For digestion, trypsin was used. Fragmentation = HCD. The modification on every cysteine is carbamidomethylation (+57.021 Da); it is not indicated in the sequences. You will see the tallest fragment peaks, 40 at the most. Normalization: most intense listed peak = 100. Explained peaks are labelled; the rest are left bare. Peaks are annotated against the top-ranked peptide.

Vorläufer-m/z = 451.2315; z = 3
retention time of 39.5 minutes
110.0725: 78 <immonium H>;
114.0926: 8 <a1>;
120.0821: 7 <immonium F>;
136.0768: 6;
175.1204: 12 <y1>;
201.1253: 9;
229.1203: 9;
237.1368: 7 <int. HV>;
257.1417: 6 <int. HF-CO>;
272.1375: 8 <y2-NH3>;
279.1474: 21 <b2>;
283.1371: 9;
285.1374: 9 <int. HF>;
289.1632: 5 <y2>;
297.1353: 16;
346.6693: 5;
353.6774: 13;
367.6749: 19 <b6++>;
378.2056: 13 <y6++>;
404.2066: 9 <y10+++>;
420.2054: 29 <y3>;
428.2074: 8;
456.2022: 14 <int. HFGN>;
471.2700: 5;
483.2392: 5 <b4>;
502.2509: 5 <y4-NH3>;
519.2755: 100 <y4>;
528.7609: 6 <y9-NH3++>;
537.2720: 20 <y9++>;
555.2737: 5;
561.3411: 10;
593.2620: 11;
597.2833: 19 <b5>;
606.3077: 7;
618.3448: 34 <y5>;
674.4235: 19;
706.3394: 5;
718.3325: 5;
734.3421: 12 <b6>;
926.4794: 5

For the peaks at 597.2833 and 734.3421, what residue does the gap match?
The match is histidine (H): gap 137.0588, residue mass 137.0589.

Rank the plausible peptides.
- (+42.01)-VHFGNHVVMNR [99%]